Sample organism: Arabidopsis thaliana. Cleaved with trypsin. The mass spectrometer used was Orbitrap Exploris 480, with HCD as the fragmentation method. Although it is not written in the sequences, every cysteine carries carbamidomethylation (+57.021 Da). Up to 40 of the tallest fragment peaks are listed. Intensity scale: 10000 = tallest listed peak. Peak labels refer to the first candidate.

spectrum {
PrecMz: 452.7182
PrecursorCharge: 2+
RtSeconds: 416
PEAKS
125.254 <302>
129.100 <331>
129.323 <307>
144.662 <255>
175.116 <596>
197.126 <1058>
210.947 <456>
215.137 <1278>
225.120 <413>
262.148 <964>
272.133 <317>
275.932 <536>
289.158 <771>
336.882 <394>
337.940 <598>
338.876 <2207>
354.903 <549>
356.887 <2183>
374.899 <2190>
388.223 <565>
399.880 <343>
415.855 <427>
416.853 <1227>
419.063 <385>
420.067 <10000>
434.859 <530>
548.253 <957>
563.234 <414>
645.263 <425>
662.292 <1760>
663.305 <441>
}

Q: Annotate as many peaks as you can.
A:
ion	m/z
y1 +R	175.116
y2 +N	289.158
y3 +V	388.223
y4 +C	548.253
y5 +N	662.292
y2-NH3	272.133
y5-NH3	645.263
b2-H2O	225.120
a2	215.137

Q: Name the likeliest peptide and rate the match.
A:
#1 ELNCVNR (confidence 99%)

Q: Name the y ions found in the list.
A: y1, y2, y3, y4 and y5.